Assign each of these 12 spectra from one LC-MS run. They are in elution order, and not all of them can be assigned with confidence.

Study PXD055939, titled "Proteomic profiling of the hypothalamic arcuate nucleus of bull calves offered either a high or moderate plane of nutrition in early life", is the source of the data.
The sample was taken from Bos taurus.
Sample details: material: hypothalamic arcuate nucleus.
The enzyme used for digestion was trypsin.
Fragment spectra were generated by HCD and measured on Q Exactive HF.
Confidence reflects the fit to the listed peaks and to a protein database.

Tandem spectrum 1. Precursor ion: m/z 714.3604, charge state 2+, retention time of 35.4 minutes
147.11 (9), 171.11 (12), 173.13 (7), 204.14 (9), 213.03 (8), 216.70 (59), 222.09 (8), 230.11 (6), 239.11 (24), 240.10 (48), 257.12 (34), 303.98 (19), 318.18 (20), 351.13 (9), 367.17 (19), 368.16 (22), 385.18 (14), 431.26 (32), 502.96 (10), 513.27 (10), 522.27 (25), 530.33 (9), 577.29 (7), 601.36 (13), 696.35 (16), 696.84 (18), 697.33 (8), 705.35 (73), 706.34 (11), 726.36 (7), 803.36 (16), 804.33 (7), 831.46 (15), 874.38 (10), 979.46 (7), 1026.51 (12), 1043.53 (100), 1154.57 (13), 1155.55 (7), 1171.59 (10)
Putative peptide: QQQPDTEAVLNGK
Est. probability: 99%
Not ruled out: none found
PTMs: none
Chemical formula: C59H98N18O23
Monoisotopic mass: 1426.7052 Da
Observed mass: 1426.706 Da
Annotated peaks:
147.11	y1
171.11	internal AV
204.14	y2
239.11	b2-H2O
240.10	b2-NH3
257.12	b2
318.18	y3
367.17	b3-H2O
368.16	b3-NH3
385.18	b3
431.26	y4
513.27	y10-H2O++
522.27	y10++
530.33	y5
577.29	y11-H2O++
601.36	y6
705.35	precursor-H2O++
831.46	y8
979.46	b9-H2O
1026.51	y10-NH3
1043.53	y10
1154.57	y11-NH3
1171.59	y11

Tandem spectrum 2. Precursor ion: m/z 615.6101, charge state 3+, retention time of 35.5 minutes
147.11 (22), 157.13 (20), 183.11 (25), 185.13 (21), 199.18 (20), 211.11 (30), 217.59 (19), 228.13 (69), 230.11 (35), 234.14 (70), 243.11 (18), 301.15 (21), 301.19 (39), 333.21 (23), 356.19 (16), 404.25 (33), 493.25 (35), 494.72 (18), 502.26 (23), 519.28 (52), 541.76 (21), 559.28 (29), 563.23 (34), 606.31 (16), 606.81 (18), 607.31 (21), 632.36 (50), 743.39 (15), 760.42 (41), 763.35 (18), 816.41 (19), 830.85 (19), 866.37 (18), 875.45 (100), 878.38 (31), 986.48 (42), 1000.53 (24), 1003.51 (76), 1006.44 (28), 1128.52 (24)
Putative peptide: LAEQAERYDDM(+15.99)ASAMK
Est. probability: 35%
Not ruled out: LAEQAERYDDMASAM(+15.99)K - 25%
These differ only in where the modification sits.
Observed mass: 1843.808 Da
Annotated peaks for the first candidate:
147.11	y1
157.13	a2
185.13	b2
830.85	y14++
866.37	y15++
Probably mixed in: LNQDQLDAVSK (2+), giving b2 228.13, y2 234.14, y3 333.21, b3 356.19, y4 404.25, y5 519.28, y6 632.36, y7 760.42, y8 875.45, y9 1003.51

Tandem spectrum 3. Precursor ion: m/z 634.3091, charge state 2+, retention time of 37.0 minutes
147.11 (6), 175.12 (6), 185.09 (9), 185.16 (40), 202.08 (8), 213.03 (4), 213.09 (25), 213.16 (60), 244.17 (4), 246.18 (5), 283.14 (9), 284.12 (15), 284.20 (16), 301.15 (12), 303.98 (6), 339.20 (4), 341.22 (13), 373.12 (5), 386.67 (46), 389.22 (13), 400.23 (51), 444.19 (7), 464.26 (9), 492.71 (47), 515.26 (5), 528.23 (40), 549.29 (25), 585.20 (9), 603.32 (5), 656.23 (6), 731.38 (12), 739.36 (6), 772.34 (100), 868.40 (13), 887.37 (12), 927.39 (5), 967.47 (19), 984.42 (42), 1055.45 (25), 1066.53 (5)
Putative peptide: LVAPDPC(+57.02)DPQR
Est. probability: 99%
Not ruled out: none found
PTMs: carbamidomethylation on C7
Chemical formula: C53H86N16O18S
Monoisotopic mass: 1266.6027 Da
Observed mass: 1266.604 Da
Annotated peaks:
175.12	y1
185.09	internal PD-CO
185.16	a2
213.09	internal PD
213.16	b2
284.12	internal APD
284.20	b3
373.12	internal DPC(+57.02)
386.67	y6++
400.23	y3
444.19	y7++
492.71	y8++
515.26	y4
528.23	y9++
585.20	internal PDPC(+57.02)D
772.34	y6
887.37	y7
984.42	y8
1055.45	y9

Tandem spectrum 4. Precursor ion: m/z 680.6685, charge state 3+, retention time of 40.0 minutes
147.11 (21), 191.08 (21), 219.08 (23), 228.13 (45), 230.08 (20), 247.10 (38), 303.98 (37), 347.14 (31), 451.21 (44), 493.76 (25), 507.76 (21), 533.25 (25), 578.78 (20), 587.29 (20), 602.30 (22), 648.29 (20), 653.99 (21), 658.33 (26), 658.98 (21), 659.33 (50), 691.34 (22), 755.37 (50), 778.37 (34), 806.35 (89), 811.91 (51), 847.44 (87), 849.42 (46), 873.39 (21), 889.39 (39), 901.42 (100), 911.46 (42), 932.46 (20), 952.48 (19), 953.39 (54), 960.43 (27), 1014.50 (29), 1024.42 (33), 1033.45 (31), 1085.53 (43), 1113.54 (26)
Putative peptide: M(+15.99)AQALEELRAQHDEQVR
Est. probability: 90%
Not ruled out: none found
PTMs: oxidation on M1
Chemical formula: C83H138N28O30S
Monoisotopic mass: 2038.9854 Da
Observed mass: 2038.984 Da
Annotated peaks:
191.08	a2
219.08	b2
347.14	b3
755.37	y12++
811.91	y13++
847.44	y14++
911.46	y15++

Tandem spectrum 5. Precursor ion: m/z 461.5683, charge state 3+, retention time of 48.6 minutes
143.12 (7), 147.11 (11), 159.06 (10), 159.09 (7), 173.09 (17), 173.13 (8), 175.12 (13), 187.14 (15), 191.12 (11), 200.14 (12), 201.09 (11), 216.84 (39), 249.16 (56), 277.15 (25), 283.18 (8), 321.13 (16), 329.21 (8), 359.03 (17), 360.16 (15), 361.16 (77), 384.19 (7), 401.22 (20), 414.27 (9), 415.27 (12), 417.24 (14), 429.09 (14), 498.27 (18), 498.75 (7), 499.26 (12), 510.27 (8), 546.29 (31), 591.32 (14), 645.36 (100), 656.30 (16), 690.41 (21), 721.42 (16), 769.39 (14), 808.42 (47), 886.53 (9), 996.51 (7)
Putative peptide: GDTINLLDQHEK
Est. probability: 90%
Not ruled out: none found
PTMs: none
Chemical formula: C58H95N17O22
Monoisotopic mass: 1381.6838 Da
Observed mass: 1381.683 Da
Annotated peaks:
147.11	y1
498.75	y8++
546.29	y9-H2O++
656.30	y5
769.39	y6
996.51	y8

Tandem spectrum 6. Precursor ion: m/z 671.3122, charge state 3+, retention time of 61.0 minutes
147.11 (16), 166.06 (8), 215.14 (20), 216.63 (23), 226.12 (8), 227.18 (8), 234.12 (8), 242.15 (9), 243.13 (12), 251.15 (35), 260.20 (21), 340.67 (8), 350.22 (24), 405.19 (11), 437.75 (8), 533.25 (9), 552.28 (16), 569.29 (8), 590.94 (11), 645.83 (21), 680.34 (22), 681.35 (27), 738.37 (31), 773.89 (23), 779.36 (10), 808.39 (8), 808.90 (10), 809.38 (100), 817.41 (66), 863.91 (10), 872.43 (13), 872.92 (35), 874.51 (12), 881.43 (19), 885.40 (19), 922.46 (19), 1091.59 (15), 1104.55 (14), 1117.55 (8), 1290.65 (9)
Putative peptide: IEPDTLGVEHSWDTPC(+57.02)R
Est. probability: 60%
Not ruled out: none found
Observed mass: 2010.915 Da
Annotated peaks:
215.14	a2
243.13	b2
533.25	y4
779.36	y13++
885.40	y15++

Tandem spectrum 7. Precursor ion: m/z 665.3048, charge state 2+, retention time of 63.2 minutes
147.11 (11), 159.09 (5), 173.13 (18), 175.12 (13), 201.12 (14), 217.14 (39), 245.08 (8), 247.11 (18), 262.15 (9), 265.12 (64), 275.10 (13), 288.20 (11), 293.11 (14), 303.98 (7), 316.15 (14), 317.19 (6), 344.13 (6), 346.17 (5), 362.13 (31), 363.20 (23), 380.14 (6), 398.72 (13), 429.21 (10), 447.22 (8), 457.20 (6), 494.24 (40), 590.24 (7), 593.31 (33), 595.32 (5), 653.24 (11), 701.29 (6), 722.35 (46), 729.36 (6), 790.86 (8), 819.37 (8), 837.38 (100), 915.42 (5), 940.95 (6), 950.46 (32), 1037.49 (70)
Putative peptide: EYSLDEVMTSR
Est. probability: 99%
Not ruled out: none found
PTMs: none
Chemical formula: C55H88N14O22S
Monoisotopic mass: 1328.5918 Da
Observed mass: 1328.595 Da
Annotated peaks:
173.13	internal SL-CO
175.12	y1
201.12	internal SL
245.08	internal DE
262.15	y2
265.12	a2
275.10	b2-H2O
293.11	b2
316.15	internal SLD
346.17	y3-NH3
362.13	b3-H2O
363.20	y3
380.14	b3
494.24	y4
590.24	b5-H2O
593.31	y5
722.35	y6
819.37	y7-H2O
837.38	y7
950.46	y8
1037.49	y9

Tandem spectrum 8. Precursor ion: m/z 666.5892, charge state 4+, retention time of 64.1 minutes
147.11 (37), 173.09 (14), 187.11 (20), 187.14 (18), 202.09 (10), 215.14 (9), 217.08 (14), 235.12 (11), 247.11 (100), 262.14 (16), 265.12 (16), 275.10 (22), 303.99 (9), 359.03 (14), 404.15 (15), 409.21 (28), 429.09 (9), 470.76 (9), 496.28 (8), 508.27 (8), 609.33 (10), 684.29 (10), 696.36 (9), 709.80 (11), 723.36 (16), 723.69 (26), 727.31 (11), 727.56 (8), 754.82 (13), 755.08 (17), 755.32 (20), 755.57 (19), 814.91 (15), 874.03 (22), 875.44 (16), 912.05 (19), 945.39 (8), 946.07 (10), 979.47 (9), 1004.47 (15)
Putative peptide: APVDLPLEAESTEHPHPAAEAPGLSK
Est. probability: 60%
Not ruled out: none found
Observed mass: 2662.328 Da
Annotated peaks:
147.11	y1
470.76	y10++
496.28	b5
723.36	y21+++
723.69	y21+++ isotope
814.91	y16++
979.47	y19++

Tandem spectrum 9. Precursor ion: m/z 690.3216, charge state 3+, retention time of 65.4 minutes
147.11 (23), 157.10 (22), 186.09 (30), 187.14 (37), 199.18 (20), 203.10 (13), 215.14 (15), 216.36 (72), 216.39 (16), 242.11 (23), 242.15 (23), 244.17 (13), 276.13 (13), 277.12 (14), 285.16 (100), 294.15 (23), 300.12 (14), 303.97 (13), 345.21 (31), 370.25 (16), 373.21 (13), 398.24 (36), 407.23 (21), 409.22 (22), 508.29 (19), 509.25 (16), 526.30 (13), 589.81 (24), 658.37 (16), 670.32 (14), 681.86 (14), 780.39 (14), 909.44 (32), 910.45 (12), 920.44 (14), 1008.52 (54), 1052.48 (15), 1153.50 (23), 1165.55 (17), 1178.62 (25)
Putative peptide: SPDWLMHQGPPDTAEM(+15.99)IK
Est. probability: 90%
Not ruled out: none found
PTMs: oxidation on M16
Chemical formula: C90H137N23O29S2
Monoisotopic mass: 2067.9394 Da
Observed mass: 2067.943 Da
Annotated peaks:
147.11	y1
157.10	a2
300.12	b3
407.23	y3
509.25	y9++
670.32	y12++
920.44	y8
1052.48	b9

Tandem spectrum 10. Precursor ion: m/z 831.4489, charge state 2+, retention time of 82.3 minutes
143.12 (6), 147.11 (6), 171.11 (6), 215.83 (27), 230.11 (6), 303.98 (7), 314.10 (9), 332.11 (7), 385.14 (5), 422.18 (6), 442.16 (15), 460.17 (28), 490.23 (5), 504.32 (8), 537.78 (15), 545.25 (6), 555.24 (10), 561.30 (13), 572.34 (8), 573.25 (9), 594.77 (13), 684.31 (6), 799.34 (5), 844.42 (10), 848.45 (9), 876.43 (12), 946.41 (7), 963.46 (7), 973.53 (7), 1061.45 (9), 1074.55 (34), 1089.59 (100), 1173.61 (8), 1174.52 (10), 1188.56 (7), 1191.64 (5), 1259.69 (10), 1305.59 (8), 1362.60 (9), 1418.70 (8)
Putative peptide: EWFLLSAKDPSAVAK
Est. probability: 60%
Not ruled out: none found
Observed mass: 1660.883 Da
Annotated peaks:
147.11	y1
572.34	y6
973.53	y10
Probably mixed in: AVQGMLDFDYVC(+57.02)SR (2+), giving b2 171.11, y3 422.18, y5 684.31, y6 799.34, y7 946.41, y9 1174.52

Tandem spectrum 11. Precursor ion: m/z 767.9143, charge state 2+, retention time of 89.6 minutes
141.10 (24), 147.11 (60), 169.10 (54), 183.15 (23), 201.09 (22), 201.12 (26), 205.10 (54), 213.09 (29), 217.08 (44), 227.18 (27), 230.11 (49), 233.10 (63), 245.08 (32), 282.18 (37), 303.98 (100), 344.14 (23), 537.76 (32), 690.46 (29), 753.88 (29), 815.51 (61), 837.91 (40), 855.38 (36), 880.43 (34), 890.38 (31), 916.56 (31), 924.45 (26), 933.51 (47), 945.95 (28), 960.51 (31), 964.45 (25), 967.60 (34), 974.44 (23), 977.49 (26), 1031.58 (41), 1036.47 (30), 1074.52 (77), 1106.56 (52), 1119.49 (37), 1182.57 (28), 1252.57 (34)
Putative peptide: TMTGLDTPVLM(+15.99)VIK
Est. probability: 90%
Not ruled out: none found
PTMs: oxidation on M11
Chemical formula: C67H119N15O21S2
Monoisotopic mass: 1533.8146 Da
Observed mass: 1533.814 Da
Annotated peaks:
147.11	y1
205.10	a2
233.10	b2
815.51	y7
916.56	y8
1031.58	y9

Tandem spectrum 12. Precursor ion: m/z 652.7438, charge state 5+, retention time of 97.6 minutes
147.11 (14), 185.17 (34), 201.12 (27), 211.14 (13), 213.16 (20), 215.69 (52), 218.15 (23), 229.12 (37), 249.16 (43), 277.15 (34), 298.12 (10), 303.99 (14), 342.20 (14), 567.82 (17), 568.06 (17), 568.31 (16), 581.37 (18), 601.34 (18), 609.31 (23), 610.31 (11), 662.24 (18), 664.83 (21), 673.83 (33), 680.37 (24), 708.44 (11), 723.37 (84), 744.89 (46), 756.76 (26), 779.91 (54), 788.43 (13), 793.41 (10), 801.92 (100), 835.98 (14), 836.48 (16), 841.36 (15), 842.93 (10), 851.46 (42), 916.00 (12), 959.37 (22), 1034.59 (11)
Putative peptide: LERPVIHIDQTGENVLVETLNHELYEAK
Est. probability: 90%
Not ruled out: none found
PTMs: none
Chemical formula: C144H231N39O47
Monoisotopic mass: 3258.6885 Da
Observed mass: 3258.683 Da
Annotated peaks:
147.11	y1
185.17	internal VI-CO
201.12	y2-NH3
213.16	internal VI
218.15	y2
229.12	internal ID
249.16	internal LY-CO
277.15	internal LY
342.20	internal LVE
601.34	b10++
609.31	y10++
664.83	y11-H2O++
673.83	y11++
680.37	b12++
708.44	b6
723.37	y12++
744.89	b13++
779.91	y13++
801.92	b14++
842.93	b15-NH3++
851.46	b15++